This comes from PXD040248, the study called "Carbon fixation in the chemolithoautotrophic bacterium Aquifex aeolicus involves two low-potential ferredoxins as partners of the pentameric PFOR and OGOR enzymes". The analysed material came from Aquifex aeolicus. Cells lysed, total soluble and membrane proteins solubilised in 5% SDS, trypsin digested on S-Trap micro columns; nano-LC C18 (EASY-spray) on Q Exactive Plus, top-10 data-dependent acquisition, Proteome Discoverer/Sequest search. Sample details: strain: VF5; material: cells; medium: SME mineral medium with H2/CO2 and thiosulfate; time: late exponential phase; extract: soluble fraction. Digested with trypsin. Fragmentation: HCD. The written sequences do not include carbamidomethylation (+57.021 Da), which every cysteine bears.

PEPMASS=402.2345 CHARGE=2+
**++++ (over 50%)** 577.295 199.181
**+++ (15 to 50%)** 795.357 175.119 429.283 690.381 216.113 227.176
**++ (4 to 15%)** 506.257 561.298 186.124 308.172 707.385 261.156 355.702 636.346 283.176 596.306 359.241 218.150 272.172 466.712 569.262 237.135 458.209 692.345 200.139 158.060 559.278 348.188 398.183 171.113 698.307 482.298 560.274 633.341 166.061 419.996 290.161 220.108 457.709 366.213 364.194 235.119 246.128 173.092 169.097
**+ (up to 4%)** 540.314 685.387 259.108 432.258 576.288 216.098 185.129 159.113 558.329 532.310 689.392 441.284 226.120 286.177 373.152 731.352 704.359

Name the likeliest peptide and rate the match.
IIAGTSNK
Reliability: firm
Alternative assignments: none

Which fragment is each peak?
261.156 [y2]; 348.188 [y3]; 506.257 [y5]; 577.295 [y6]; 690.381 [y7]; 227.176 [b2]; 560.274 [y6-NH3]; 199.181 [a2]; 185.129 [int. IA]

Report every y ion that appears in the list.
y2, y3, y5, y6 and y7.

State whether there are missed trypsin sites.
Count: 0.

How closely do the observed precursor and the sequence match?
With a calculated m/z of 402.2347, the error comes to -0.5 ppm.